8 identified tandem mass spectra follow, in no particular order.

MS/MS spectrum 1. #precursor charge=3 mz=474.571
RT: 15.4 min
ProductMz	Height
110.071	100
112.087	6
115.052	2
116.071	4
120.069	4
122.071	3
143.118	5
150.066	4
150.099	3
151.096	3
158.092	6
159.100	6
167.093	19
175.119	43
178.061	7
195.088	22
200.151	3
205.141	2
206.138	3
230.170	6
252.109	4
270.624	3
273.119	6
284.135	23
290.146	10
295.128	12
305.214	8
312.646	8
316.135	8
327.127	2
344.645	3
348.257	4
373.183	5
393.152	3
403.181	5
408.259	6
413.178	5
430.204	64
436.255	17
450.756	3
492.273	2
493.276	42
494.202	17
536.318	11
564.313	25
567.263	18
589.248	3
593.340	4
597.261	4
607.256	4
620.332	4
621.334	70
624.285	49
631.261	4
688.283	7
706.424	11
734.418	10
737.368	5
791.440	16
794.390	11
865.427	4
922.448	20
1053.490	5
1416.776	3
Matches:
  [TMTpro]-MGAGLGHGM[Oxidation]DR, probability 99%
Modifications: a TMTpro tag on the N-terminus and oxidation on M9
Molecular formula: C51[13C]7H97N17[15N]2O18S2
Explained intensity: 86%
Peak annotations: 110.07 is imm(H), 621.33 is b4, 430.20 is y4-64, 624.29 is y6-64, 175.12 is y1, 493.28 is b2, 564.31 is b3, 284.14 is y5-64(2+), 195.09 is int(GH), 922.45 is y10-64, 167.09 is int(GH-28), 567.26 is y5-64, 436.26 is b1, 494.20 is y4, 791.44 is b6, 794.39 is y8-64, 536.32 is a3, 706.42 is a5, 290.15 is y2, 734.42 is b5, 305.21 is whole tag, 316.14 is y5(2+), 312.65 is y6-64(2+), 688.28 is y6, 408.26 is a1, 112.09 is imm(R-17), 158.09 is y1-17, 273.12 is y2-17, 373.18 is y3-64, 737.37 is y7-64, 631.26 is y5, 252.11 is int(GHG), 593.34 is a4, 865.43 is y9-64, 344.65 is y6(2+)

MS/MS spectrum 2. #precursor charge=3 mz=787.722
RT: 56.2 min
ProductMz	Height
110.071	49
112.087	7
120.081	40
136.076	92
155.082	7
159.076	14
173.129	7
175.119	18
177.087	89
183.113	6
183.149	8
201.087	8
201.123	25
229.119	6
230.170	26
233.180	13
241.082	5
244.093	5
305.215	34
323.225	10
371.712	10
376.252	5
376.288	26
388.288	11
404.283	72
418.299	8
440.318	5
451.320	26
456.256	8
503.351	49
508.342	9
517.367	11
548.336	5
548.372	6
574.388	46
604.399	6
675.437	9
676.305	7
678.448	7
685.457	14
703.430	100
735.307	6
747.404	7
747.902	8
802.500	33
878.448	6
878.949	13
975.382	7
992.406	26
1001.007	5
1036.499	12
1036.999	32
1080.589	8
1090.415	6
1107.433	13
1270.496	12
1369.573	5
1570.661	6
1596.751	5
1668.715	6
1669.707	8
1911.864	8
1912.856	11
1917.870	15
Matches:
  [TMTpro]-VVAEVYDQERFDNSDLSA, probability 99%
Modifications: a TMTpro tag on the N-terminus
Molecular formula: C96[13C]7H158N24[15N]2O37
Explained intensity: 62%
Peak annotations: 703.43 is b4, 136.08 is imm(Y), 177.09 is y2, 404.28 is b1, 503.35 is b2, 574.39 is b3, 120.08 is imm(F), 305.22 is whole tag, 802.50 is b5, 376.29 is a1, 201.12 is int(LS), 159.08 is y2-18, 878.95 is b12(2+) 13C, 1036.50 is b15(2+), 675.44 is a4, 1080.59 is b7, 747.90 is b10(2+) 13C, 201.09 is int(AE), 112.09 is imm(R-17), 173.13 is int(LS-28), 747.40 is b10(2+), 878.45 is b12(2+), 183.11 is int(LS-18), 229.12 is int(EV), 244.09 is int(DQ)

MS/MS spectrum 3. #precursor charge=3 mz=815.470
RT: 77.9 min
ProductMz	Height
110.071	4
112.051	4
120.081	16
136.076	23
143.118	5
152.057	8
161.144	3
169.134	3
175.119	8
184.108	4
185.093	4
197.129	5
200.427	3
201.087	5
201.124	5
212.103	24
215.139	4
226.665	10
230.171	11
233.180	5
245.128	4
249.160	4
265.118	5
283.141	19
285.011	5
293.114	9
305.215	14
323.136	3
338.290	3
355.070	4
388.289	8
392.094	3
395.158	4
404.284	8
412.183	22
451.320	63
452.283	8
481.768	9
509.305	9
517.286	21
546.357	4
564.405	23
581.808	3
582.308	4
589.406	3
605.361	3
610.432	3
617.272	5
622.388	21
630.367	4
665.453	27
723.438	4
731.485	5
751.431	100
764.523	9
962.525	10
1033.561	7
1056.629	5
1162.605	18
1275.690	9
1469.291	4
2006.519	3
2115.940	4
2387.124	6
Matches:
  [TMTpro]-FGIEPNAELIYEVTLK[TMTpro], probability 99%
Modifications: a TMTpro tag on the N-terminus and a TMTpro tag on K16
Molecular formula: C102[13C]14H184N20[15N]4O32
Explained intensity: 71%
Peak annotations: 751.43 is b4, 451.32 is y1, 665.45 is y3, 212.10 is int(PN), 136.08 is imm(Y), 564.41 is y2, 412.18 is int(EPNA), 622.39 is b3, 283.14 is int(PNA), 1162.61 is b8, 120.08 is imm(F), 305.22 is whole tag, 962.53 is b6, 293.11 is int(YE), 1275.69 is b9, 764.52 is y4, 509.31 is b2, 452.28 is b1, 1033.56 is b7, 201.12 is int(VT), 201.09 is int(AE), 1056.63 is y6, 197.13 is int(TL-18), 265.12 is int(YE-28), 723.44 is a4, 184.11 is int(PN-28), 215.14 is int(TL)

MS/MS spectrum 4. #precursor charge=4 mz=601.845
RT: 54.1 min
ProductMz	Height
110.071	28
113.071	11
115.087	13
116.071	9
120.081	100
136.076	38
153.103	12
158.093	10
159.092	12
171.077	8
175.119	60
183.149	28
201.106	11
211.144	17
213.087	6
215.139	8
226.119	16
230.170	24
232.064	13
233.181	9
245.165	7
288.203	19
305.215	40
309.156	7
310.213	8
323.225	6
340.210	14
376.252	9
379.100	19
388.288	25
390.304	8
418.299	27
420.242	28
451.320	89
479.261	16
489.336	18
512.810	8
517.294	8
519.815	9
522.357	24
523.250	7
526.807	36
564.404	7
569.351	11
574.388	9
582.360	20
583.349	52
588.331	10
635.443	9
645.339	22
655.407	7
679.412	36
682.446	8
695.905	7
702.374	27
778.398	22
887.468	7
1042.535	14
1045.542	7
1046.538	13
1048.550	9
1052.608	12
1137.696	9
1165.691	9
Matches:
  [TMTpro]-YRDTVLLPQTSFPMK[TMTpro], probability 90%
Modifications: a TMTpro tag on the N-terminus and a TMTpro tag on K15
Molecular formula: C98[13C]14H180N22[15N]4O29S
Explained intensity: 39%
Peak annotations: 120.08 is imm(F), 451.32 is y1, 583.35 is b7(2+), 305.22 is whole tag, 136.08 is imm(Y), 526.81 is b6(2+), 679.41 is y3, 582.36 is y2, 340.21 is y3(2+), 1052.61 is b6, 1165.69 is b7, 1137.70 is a7, 695.91 is b9(2+)

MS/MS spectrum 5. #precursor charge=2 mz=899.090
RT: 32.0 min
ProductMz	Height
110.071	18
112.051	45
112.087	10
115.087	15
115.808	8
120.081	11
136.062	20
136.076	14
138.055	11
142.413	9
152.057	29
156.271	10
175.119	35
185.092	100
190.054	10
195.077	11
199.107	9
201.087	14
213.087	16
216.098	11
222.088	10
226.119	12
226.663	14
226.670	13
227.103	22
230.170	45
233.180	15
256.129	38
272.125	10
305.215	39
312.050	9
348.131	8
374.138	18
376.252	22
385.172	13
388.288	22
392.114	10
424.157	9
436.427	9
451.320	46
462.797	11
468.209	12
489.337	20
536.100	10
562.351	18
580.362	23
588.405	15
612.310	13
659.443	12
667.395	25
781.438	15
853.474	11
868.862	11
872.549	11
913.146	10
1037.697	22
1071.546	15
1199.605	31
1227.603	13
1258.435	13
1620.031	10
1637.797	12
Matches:
  [TMTpro]-ALVATPGK[TMTpro]K[TMTpro], probability 90%
Modifications: a TMTpro tag on the N-terminus, a TMTpro tag on K8 and a TMTpro tag on K9
Molecular formula: C64[13C]21H148N14[15N]6O20
Explained intensity: 16%
Peak annotations: 451.32 is y1, 305.22 is whole tag, 1037.70 is y4, 376.25 is b1, 489.34 is b2, 588.41 is b3, 659.44 is b4

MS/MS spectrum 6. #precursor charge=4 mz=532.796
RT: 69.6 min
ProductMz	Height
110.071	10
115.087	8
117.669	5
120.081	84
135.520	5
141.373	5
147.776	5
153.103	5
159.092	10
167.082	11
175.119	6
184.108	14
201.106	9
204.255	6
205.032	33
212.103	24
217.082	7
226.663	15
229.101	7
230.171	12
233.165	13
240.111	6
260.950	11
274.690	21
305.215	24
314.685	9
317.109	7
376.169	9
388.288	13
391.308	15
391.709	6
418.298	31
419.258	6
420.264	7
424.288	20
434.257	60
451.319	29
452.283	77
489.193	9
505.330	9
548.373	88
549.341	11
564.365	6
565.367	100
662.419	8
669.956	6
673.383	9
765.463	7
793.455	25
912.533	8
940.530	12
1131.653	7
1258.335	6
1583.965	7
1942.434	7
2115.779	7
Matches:
  [TMTpro]-FLPMFLSDNPNPK[TMTpro], probability 99%
Modifications: a TMTpro tag on the N-terminus and a TMTpro tag on K13
Molecular formula: C87[13C]14H156N18[15N]4O25S
Explained intensity: 59%
Peak annotations: 565.37 is b2, 548.37 is y2, 120.08 is imm(F), 452.28 is b1, 451.32 is y1, 793.46 is b4, 305.22 is whole tag, 212.10 is int(NP), 274.69 is y2(2+), 424.29 is a1, 184.11 is int(NP-28), 940.53 is b5, 201.11 is int(PM-28), 376.17 is int(PMF), 662.42 is b3, 912.53 is a5, 229.10 is int(PM), 765.46 is a4, 317.11 is int(SDN), 391.71 is y11(4+)

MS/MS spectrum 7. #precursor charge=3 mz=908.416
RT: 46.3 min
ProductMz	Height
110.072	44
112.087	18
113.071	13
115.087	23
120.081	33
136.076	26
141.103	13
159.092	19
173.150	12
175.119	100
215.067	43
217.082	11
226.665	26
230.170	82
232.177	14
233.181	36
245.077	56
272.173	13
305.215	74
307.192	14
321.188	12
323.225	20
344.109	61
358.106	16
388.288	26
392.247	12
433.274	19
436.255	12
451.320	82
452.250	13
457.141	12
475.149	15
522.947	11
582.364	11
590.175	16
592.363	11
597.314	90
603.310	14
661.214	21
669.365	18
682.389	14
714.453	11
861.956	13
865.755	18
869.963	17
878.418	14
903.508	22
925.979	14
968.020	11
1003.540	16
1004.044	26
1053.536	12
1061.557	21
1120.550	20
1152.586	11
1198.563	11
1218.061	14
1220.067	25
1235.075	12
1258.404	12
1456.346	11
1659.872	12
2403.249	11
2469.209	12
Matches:
  [Acetyl]-GDEMDAM[Oxidation]IPEREM[Oxidation]K[TMTpro]DFQFR, probability 90%
Modifications: acetylation on the N-terminus, oxidation on M7, oxidation on M13 and a TMTpro tag on K14
Molecular formula: C109[13C]7H180N28[15N]2O39S3
Explained intensity: 32%
Peak annotations: 175.12 is y1, 597.31 is y4, 305.22 is whole tag, 344.11 is b3, 215.07 is b2, 120.08 is imm(F), 661.21 is b6, 112.09 is imm(R-17), 590.18 is b5, 475.15 is b4, 457.14 is b4-18

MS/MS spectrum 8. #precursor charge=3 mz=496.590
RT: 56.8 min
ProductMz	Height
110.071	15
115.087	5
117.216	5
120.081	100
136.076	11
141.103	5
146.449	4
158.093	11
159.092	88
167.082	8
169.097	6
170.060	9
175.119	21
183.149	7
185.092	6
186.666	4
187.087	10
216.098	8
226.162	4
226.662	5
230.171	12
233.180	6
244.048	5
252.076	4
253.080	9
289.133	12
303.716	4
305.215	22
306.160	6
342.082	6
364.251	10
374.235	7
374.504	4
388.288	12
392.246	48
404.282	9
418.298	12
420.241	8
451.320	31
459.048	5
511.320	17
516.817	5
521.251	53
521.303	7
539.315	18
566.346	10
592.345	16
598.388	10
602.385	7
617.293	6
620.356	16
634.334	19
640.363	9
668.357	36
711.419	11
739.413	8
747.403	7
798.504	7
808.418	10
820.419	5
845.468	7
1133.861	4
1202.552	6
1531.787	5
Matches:
  [TMTpro]-SFEWLSQMR, probability 99%
Modifications: a TMTpro tag on the N-terminus
Molecular formula: C61[13C]7H103N15[15N]2O18S
Explained intensity: 57%
Peak annotations: 120.08 is imm(F), 159.09 is imm(W), 521.25 is y4, 392.25 is b1, 668.36 is b3, 305.22 is whole tag, 175.12 is y1, 634.33 is y5, 539.32 is b2, 511.32 is a2, 289.13 is y2-17, 158.09 is y1-17, 364.25 is a1, 640.36 is a3, 216.10 is int(SQ), 521.30 is b2-18, 306.16 is y2, 820.42 is y6

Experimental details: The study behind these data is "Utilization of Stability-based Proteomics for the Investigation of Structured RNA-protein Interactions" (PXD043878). The specimen is from Homo sapiens. Conditions of this sample: strain: LNCaP; material: nuclear lysate. The proteins underwent trypsin digestion. Instrument: Orbitrap Exploris 480; fragmentation: HCD.